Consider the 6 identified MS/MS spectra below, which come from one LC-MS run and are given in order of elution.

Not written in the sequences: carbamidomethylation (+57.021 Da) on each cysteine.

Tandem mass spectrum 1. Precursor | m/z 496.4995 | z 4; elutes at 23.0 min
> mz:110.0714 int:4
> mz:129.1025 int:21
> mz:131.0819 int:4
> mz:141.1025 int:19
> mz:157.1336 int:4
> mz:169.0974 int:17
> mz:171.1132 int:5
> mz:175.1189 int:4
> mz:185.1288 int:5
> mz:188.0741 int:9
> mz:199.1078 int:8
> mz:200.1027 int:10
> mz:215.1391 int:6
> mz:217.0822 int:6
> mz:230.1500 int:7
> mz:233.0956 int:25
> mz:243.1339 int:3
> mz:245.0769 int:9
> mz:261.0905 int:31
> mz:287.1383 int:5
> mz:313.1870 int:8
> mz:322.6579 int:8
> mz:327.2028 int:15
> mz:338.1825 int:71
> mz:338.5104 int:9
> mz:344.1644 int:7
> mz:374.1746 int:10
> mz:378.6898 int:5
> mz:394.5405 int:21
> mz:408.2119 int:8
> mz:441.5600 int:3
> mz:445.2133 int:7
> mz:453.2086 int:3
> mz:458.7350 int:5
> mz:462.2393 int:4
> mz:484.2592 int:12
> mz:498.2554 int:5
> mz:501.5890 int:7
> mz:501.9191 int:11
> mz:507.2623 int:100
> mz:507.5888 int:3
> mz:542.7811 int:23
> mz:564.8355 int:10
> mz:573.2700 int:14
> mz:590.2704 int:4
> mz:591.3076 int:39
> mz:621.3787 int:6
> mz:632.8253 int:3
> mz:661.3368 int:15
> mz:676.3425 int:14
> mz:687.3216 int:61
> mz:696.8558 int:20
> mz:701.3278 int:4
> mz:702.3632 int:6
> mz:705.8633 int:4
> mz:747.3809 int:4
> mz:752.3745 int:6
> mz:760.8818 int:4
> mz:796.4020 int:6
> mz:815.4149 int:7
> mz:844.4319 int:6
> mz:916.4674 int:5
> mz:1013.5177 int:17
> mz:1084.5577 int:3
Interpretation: MELAQAGTPAPTKPHDYR - almost certain, 99%
Peak identities:
> mz:110.0714 int:4 H immonium
> mz:129.1025 int:21 none
> mz:131.0819 int:4 none
> mz:141.1025 int:19 int(PA-CO)
> mz:157.1336 int:4 int(LA-CO)
> mz:169.0974 int:17 int(PA)
> mz:171.1132 int:5 int(TP-CO)
> mz:175.1189 int:4 y1
> mz:185.1288 int:5 int(LA)
> mz:188.0741 int:9 none
> mz:199.1078 int:8 int(TP)
> mz:200.1027 int:10 int(AQ)
> mz:215.1391 int:6 int(EL-CO)
> mz:217.0822 int:6 none
> mz:230.1500 int:7 int(TK)
> mz:233.0956 int:25 a2
> mz:243.1339 int:3 int(EL)
> mz:245.0769 int:9 none
> mz:261.0905 int:31 b2
> mz:287.1383 int:5 none
> mz:313.1870 int:8 int(LAQ)
> mz:322.6579 int:8 none
> mz:327.2028 int:15 int(PTK)
> mz:338.1825 int:71 y2
> mz:338.5104 int:9 y8+++
> mz:344.1644 int:7 y5++
> mz:374.1746 int:10 b3
> mz:378.6898 int:5 none
> mz:394.5405 int:21 y10+++
> mz:408.2119 int:8 y6++
> mz:441.5600 int:3 none
> mz:445.2133 int:7 b4
> mz:453.2086 int:3 y3
> mz:458.7350 int:5 y7++
> mz:462.2393 int:4 none
> mz:484.2592 int:12 none
> mz:498.2554 int:5 y8-H2O++
> mz:501.5890 int:7 none
> mz:501.9191 int:11 none
> mz:507.2623 int:100 y8++
> mz:507.5888 int:3 none
> mz:542.7811 int:23 y9++
> mz:564.8355 int:10 none
> mz:573.2700 int:14 b5
> mz:590.2704 int:4 y4
> mz:591.3076 int:39 y10++
> mz:621.3787 int:6 none
> mz:632.8253 int:3 y11-H2O++
> mz:661.3368 int:15 y12-H2O++
> mz:676.3425 int:14 int(PTKPHD)
> mz:687.3216 int:61 y5
> mz:696.8558 int:20 y13-H2O++
> mz:701.3278 int:4 b7
> mz:702.3632 int:6 none
> mz:705.8633 int:4 y13++
> mz:747.3809 int:4 none
> mz:752.3745 int:6 none
> mz:760.8818 int:4 y14-H2O++
> mz:796.4020 int:6 y15-H2O++
> mz:815.4149 int:7 y6
> mz:844.4319 int:6 none
> mz:916.4674 int:5 y7
> mz:1013.5177 int:17 y8
> mz:1084.5577 int:3 y9

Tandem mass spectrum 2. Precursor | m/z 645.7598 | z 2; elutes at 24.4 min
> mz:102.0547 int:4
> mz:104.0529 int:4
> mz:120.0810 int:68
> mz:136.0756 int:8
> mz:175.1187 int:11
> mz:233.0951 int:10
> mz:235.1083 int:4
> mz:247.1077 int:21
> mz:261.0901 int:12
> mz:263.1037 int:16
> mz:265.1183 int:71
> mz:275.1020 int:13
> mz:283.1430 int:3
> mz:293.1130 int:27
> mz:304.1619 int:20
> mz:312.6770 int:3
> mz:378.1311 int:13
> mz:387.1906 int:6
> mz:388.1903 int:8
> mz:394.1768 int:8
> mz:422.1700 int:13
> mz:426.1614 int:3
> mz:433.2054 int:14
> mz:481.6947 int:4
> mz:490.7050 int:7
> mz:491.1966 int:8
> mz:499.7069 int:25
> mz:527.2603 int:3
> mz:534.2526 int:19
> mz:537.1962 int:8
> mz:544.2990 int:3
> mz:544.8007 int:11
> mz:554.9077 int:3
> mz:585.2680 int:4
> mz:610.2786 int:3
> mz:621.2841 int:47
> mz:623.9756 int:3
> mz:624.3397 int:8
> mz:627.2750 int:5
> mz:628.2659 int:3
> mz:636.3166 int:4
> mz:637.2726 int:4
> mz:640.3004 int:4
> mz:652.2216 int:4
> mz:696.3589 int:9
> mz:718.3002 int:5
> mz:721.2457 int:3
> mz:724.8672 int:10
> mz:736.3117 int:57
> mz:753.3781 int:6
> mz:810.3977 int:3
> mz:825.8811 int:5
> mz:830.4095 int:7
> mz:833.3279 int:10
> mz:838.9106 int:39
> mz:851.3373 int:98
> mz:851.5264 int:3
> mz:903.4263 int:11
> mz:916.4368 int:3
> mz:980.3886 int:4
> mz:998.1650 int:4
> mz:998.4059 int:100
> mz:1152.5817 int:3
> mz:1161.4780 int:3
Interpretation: EYFDDSTEER - almost certain, 99%
Peak identities:
> mz:102.0547 int:4 a1
> mz:104.0529 int:4 none
> mz:120.0810 int:68 F immonium
> mz:136.0756 int:8 Y immonium
> mz:175.1187 int:11 y1
> mz:233.0951 int:10 none
> mz:235.1083 int:4 int(FD-CO)
> mz:247.1077 int:21 none
> mz:261.0901 int:12 none
> mz:263.1037 int:16 int(FD)
> mz:265.1183 int:71 a2
> mz:275.1020 int:13 b2-H2O
> mz:283.1430 int:3 none
> mz:293.1130 int:27 b2
> mz:304.1619 int:20 y2
> mz:312.6770 int:3 none
> mz:378.1311 int:13 int(FDD)
> mz:387.1906 int:6 none
> mz:388.1903 int:8 none
> mz:394.1768 int:8 none
> mz:422.1700 int:13 b3-H2O
> mz:426.1614 int:3 none
> mz:433.2054 int:14 y3
> mz:481.6947 int:4 none
> mz:490.7050 int:7 y8-H2O++
> mz:491.1966 int:8 y8-NH3++
> mz:499.7069 int:25 y8++
> mz:527.2603 int:3 none
> mz:534.2526 int:19 y4
> mz:537.1962 int:8 b4-H2O
> mz:544.2990 int:3 none
> mz:544.8007 int:11 none
> mz:554.9077 int:3 none
> mz:585.2680 int:4 none
> mz:610.2786 int:3 none
> mz:621.2841 int:47 y5
> mz:623.9756 int:3 none
> mz:624.3397 int:8 none
> mz:627.2750 int:5 none
> mz:628.2659 int:3 none
> mz:636.3166 int:4 none
> mz:637.2726 int:4 none
> mz:640.3004 int:4 none
> mz:652.2216 int:4 b5-H2O
> mz:696.3589 int:9 none
> mz:718.3002 int:5 y6-H2O
> mz:721.2457 int:3 none
> mz:724.8672 int:10 none
> mz:736.3117 int:57 y6
> mz:753.3781 int:6 none
> mz:810.3977 int:3 none
> mz:825.8811 int:5 none
> mz:830.4095 int:7 none
> mz:833.3279 int:10 y7-H2O
> mz:838.9106 int:39 none
> mz:851.3373 int:98 y7
> mz:851.5264 int:3 none
> mz:903.4263 int:11 none
> mz:916.4368 int:3 none
> mz:980.3886 int:4 y8-H2O
> mz:998.1650 int:4 none
> mz:998.4059 int:100 y8
> mz:1152.5817 int:3 none
> mz:1161.4780 int:3 y9

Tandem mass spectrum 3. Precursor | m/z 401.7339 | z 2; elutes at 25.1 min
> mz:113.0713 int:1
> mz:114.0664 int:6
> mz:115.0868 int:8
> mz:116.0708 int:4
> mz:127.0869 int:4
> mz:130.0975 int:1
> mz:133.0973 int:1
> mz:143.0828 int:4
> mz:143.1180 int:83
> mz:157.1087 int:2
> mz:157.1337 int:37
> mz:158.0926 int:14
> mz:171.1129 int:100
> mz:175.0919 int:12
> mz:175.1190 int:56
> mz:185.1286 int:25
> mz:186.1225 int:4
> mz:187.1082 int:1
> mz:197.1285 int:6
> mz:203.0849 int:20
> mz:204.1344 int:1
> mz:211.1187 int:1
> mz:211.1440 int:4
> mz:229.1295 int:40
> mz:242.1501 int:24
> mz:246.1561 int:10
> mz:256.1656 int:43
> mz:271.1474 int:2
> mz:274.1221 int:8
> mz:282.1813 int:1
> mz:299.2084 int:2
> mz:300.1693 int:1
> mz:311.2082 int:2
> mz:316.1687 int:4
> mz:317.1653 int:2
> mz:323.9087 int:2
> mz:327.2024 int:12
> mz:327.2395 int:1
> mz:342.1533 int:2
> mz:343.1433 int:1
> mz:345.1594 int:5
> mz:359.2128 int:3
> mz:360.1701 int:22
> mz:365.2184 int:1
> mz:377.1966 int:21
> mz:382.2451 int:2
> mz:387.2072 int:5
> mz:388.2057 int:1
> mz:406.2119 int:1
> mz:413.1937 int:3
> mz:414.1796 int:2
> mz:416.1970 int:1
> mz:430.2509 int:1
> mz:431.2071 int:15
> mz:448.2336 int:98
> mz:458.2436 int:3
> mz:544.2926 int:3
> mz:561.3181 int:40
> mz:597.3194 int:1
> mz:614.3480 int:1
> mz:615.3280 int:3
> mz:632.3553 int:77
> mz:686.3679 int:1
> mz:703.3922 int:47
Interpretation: VAAIAMAR - almost certain, 99%
Peak identities:
> mz:113.0713 int:1 none
> mz:114.0664 int:6 none
> mz:115.0868 int:8 int(AA-CO)
> mz:116.0708 int:4 none
> mz:127.0869 int:4 none
> mz:130.0975 int:1 none
> mz:133.0973 int:1 none
> mz:143.0828 int:4 int(AA)
> mz:143.1180 int:83 a2
> mz:157.1087 int:2 y1-H2O
> mz:157.1337 int:37 int(AI-CO)
> mz:158.0926 int:14 y1-NH3
> mz:171.1129 int:100 b2
> mz:175.0919 int:12 int(AM-CO)
> mz:175.1190 int:56 y1
> mz:185.1286 int:25 int(AI)
> mz:186.1225 int:4 none
> mz:187.1082 int:1 none
> mz:197.1285 int:6 none
> mz:203.0849 int:20 int(AM)
> mz:204.1344 int:1 none
> mz:211.1187 int:1 none
> mz:211.1440 int:4 none
> mz:229.1295 int:40 y2-NH3
> mz:242.1501 int:24 b3
> mz:246.1561 int:10 y2
> mz:256.1656 int:43 int(AAI)
> mz:271.1474 int:2 none
> mz:274.1221 int:8 int(AMA)
> mz:282.1813 int:1 none
> mz:299.2084 int:2 none
> mz:300.1693 int:1 none
> mz:311.2082 int:2 none
> mz:316.1687 int:4 int(IAM)
> mz:317.1653 int:2 none
> mz:323.9087 int:2 none
> mz:327.2024 int:12 int(AAIA)
> mz:327.2395 int:1 none
> mz:342.1533 int:2 none
> mz:343.1433 int:1 none
> mz:345.1594 int:5 none
> mz:359.2128 int:3 none
> mz:360.1701 int:22 y3-NH3
> mz:365.2184 int:1 none
> mz:377.1966 int:21 y3
> mz:382.2451 int:2 none
> mz:387.2072 int:5 int(AIAM)
> mz:388.2057 int:1 none
> mz:406.2119 int:1 none
> mz:413.1937 int:3 none
> mz:414.1796 int:2 none
> mz:416.1970 int:1 none
> mz:430.2509 int:1 none
> mz:431.2071 int:15 y4-NH3
> mz:448.2336 int:98 y4
> mz:458.2436 int:3 none
> mz:544.2926 int:3 y5-NH3
> mz:561.3181 int:40 y5
> mz:597.3194 int:1 none
> mz:614.3480 int:1 none
> mz:615.3280 int:3 y6-NH3
> mz:632.3553 int:77 y6
> mz:686.3679 int:1 y7-NH3
> mz:703.3922 int:47 y7

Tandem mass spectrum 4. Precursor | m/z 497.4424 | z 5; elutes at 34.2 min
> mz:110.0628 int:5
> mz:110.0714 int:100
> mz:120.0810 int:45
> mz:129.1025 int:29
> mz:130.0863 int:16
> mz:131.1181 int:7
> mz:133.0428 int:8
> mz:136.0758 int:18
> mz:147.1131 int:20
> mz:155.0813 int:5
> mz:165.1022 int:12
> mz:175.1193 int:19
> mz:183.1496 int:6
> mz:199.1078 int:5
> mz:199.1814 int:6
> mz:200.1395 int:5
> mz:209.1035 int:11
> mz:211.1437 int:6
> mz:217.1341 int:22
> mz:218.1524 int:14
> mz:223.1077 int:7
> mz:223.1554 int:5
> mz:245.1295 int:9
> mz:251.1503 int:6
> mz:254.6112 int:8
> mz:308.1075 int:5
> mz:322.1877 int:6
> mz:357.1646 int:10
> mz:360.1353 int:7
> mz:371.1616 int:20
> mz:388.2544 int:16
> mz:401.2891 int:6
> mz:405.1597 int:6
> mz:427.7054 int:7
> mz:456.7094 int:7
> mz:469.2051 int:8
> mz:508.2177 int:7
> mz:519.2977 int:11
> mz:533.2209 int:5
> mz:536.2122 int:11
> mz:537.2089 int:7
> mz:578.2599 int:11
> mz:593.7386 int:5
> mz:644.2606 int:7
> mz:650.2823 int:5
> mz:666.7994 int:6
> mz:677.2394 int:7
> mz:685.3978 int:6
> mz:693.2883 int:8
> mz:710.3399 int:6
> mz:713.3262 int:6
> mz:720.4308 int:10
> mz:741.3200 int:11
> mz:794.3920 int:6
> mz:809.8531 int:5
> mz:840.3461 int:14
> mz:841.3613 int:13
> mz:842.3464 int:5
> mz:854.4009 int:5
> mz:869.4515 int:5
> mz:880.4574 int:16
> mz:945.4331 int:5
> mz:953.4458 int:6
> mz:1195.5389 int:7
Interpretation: LPFCQAHIIAHSYCEHMGIAK - highly likely, 90%
Peak identities:
> mz:110.0628 int:5 none
> mz:110.0714 int:100 H immonium
> mz:120.0810 int:45 F immonium
> mz:129.1025 int:29 y1-H2O
> mz:130.0863 int:16 y1-NH3
> mz:131.1181 int:7 none
> mz:133.0428 int:8 C(cam) immonium
> mz:136.0758 int:18 Y immonium
> mz:147.1131 int:20 y1
> mz:155.0813 int:5 none
> mz:165.1022 int:12 none
> mz:175.1193 int:19 none
> mz:183.1496 int:6 a2
> mz:199.1078 int:5 none
> mz:199.1814 int:6 none
> mz:200.1395 int:5 y2-H2O
> mz:209.1035 int:11 none
> mz:211.1437 int:6 b2
> mz:217.1341 int:22 none
> mz:218.1524 int:14 y2
> mz:223.1077 int:7 none
> mz:223.1554 int:5 none
> mz:245.1295 int:9 none
> mz:251.1503 int:6 none
> mz:254.6112 int:8 none
> mz:308.1075 int:5 none
> mz:322.1877 int:6 int(AHI)
> mz:357.1646 int:10 none
> mz:360.1353 int:7 int(CQA)
> mz:371.1616 int:20 none
> mz:388.2544 int:16 y4
> mz:401.2891 int:6 none
> mz:405.1597 int:6 int(PFC)
> mz:427.7054 int:7 b7++
> mz:456.7094 int:7 none
> mz:469.2051 int:8 none
> mz:508.2177 int:7 none
> mz:519.2977 int:11 y5
> mz:533.2209 int:5 int(PFCQ)
> mz:536.2122 int:11 none
> mz:537.2089 int:7 none
> mz:578.2599 int:11 none
> mz:593.7386 int:5 none
> mz:644.2606 int:7 none
> mz:650.2823 int:5 none
> mz:666.7994 int:6 y11++
> mz:677.2394 int:7 none
> mz:685.3978 int:6 none
> mz:693.2883 int:8 none
> mz:710.3399 int:6 none
> mz:713.3262 int:6 none
> mz:720.4308 int:10 none
> mz:741.3200 int:11 int(PFCQAH)
> mz:794.3920 int:6 none
> mz:809.8531 int:5 none
> mz:840.3461 int:14 none
> mz:841.3613 int:13 none
> mz:842.3464 int:5 none
> mz:854.4009 int:5 b7
> mz:869.4515 int:5 none
> mz:880.4574 int:16 none
> mz:945.4331 int:5 y8
> mz:953.4458 int:6 none
> mz:1195.5389 int:7 y10

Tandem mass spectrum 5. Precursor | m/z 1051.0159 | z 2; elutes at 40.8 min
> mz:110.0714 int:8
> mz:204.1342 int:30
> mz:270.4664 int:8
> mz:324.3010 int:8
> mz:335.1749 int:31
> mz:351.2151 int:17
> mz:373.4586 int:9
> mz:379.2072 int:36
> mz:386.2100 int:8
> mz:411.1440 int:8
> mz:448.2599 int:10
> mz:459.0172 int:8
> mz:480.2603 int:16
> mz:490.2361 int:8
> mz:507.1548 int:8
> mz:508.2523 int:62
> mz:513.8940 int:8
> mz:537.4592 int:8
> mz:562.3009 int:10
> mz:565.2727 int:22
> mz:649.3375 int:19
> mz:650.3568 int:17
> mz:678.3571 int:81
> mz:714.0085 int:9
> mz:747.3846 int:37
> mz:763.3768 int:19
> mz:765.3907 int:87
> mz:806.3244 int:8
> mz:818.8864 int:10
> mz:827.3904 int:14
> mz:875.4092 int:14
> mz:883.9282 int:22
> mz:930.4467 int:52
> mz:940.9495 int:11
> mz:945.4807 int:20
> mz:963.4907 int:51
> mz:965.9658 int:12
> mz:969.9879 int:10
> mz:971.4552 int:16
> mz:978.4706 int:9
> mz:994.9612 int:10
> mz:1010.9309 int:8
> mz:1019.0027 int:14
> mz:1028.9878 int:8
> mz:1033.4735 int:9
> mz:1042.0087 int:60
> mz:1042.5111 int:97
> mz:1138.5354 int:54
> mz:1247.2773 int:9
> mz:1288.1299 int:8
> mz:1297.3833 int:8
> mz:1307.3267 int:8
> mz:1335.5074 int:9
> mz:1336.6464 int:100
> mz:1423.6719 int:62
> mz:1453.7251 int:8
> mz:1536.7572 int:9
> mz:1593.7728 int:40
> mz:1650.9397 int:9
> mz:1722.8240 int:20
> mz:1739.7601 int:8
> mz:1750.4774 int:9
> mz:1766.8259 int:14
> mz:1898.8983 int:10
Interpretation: LGAHEGLSPTPFMNSNLMGK - almost certain, 99%
Peak identities:
> mz:110.0714 int:8 H immonium
> mz:204.1342 int:30 y2
> mz:270.4664 int:8 none
> mz:324.3010 int:8 none
> mz:335.1749 int:31 y3
> mz:351.2151 int:17 a4
> mz:373.4586 int:9 none
> mz:379.2072 int:36 b4
> mz:386.2100 int:8 none
> mz:411.1440 int:8 none
> mz:448.2599 int:10 y4
> mz:459.0172 int:8 none
> mz:480.2603 int:16 a5
> mz:490.2361 int:8 b5-H2O
> mz:507.1548 int:8 none
> mz:508.2523 int:62 b5
> mz:513.8940 int:8 none
> mz:537.4592 int:8 none
> mz:562.3009 int:10 y5
> mz:565.2727 int:22 b6
> mz:649.3375 int:19 y6
> mz:650.3568 int:17 none
> mz:678.3571 int:81 b7
> mz:714.0085 int:9 none
> mz:747.3846 int:37 b8-H2O
> mz:763.3768 int:19 y7
> mz:765.3907 int:87 b8
> mz:806.3244 int:8 none
> mz:818.8864 int:10 b16-NH3++
> mz:827.3904 int:14 b16++
> mz:875.4092 int:14 b17-NH3++
> mz:883.9282 int:22 b17++
> mz:930.4467 int:52 y17++
> mz:940.9495 int:11 b18-NH3++
> mz:945.4807 int:20 b10-H2O
> mz:963.4907 int:51 b10
> mz:965.9658 int:12 y18++
> mz:969.9879 int:10 none
> mz:971.4552 int:16 none
> mz:978.4706 int:9 none
> mz:994.9612 int:10 none
> mz:1010.9309 int:8 none
> mz:1019.0027 int:14 none
> mz:1028.9878 int:8 none
> mz:1033.4735 int:9 none
> mz:1042.0087 int:60 p-H2O++
> mz:1042.5111 int:97 p-NH3++
> mz:1138.5354 int:54 y10
> mz:1247.2773 int:9 none
> mz:1288.1299 int:8 none
> mz:1297.3833 int:8 none
> mz:1307.3267 int:8 none
> mz:1335.5074 int:9 none
> mz:1336.6464 int:100 y12
> mz:1423.6719 int:62 y13
> mz:1453.7251 int:8 none
> mz:1536.7572 int:9 y14
> mz:1593.7728 int:40 y15
> mz:1650.9397 int:9 none
> mz:1722.8240 int:20 y16
> mz:1739.7601 int:8 none
> mz:1750.4774 int:9 none
> mz:1766.8259 int:14 none
> mz:1898.8983 int:10 none

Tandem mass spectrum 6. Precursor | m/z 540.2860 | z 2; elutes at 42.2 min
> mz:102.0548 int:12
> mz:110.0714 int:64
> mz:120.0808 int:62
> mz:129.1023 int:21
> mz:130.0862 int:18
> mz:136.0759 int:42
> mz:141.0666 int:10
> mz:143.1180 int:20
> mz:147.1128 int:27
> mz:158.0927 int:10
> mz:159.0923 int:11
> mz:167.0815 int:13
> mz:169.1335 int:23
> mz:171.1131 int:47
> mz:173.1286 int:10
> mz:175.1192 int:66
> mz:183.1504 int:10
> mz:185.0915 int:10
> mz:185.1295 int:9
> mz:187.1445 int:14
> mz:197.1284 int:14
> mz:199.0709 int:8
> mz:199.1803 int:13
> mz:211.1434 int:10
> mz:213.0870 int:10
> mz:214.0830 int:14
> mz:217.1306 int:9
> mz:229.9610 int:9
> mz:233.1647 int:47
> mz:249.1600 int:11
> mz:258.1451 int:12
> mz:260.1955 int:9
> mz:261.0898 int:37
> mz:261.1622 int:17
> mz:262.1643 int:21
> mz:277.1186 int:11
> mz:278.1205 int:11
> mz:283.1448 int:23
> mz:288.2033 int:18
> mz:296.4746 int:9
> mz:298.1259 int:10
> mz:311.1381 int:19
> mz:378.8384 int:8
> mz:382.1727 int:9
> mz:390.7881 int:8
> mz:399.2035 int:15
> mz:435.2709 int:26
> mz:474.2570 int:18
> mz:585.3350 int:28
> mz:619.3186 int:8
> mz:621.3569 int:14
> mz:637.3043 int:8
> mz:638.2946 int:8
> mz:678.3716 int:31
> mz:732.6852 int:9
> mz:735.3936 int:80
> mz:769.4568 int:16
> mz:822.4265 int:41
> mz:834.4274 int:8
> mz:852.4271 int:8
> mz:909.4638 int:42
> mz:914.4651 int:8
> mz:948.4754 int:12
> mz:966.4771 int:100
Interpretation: LGSSGGWFLR - almost certain, 99%
Peak identities:
> mz:102.0548 int:12 none
> mz:110.0714 int:64 none
> mz:120.0808 int:62 F immonium
> mz:129.1023 int:21 none
> mz:130.0862 int:18 none
> mz:136.0759 int:42 none
> mz:141.0666 int:10 none
> mz:143.1180 int:20 a2
> mz:147.1128 int:27 none
> mz:158.0927 int:10 y1-NH3
> mz:159.0923 int:11 W immonium
> mz:167.0815 int:13 none
> mz:169.1335 int:23 none
> mz:171.1131 int:47 b2
> mz:173.1286 int:10 none
> mz:175.1192 int:66 y1
> mz:183.1504 int:10 none
> mz:185.0915 int:10 none
> mz:185.1295 int:9 none
> mz:187.1445 int:14 none
> mz:197.1284 int:14 none
> mz:199.0709 int:8 none
> mz:199.1803 int:13 none
> mz:211.1434 int:10 none
> mz:213.0870 int:10 none
> mz:214.0830 int:14 none
> mz:217.1306 int:9 none
> mz:229.9610 int:9 none
> mz:233.1647 int:47 int(FL-CO)
> mz:249.1600 int:11 none
> mz:258.1451 int:12 b3
> mz:260.1955 int:9 none
> mz:261.0898 int:37 none
> mz:261.1622 int:17 int(FL)
> mz:262.1643 int:21 none
> mz:277.1186 int:11 none
> mz:278.1205 int:11 none
> mz:283.1448 int:23 none
> mz:288.2033 int:18 y2
> mz:296.4746 int:9 none
> mz:298.1259 int:10 none
> mz:311.1381 int:19 none
> mz:378.8384 int:8 none
> mz:382.1727 int:9 none
> mz:390.7881 int:8 none
> mz:399.2035 int:15 none
> mz:435.2709 int:26 y3
> mz:474.2570 int:18 none
> mz:585.3350 int:28 none
> mz:619.3186 int:8 none
> mz:621.3569 int:14 y4
> mz:637.3043 int:8 none
> mz:638.2946 int:8 none
> mz:678.3716 int:31 y5
> mz:732.6852 int:9 none
> mz:735.3936 int:80 y6
> mz:769.4568 int:16 none
> mz:822.4265 int:41 y7
> mz:834.4274 int:8 none
> mz:852.4271 int:8 none
> mz:909.4638 int:42 y8
> mz:914.4651 int:8 none
> mz:948.4754 int:12 y9-H2O
> mz:966.4771 int:100 y9

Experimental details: The spectra were recorded with HCD fragmentation. No biological sample was used; the peptides were synthesised.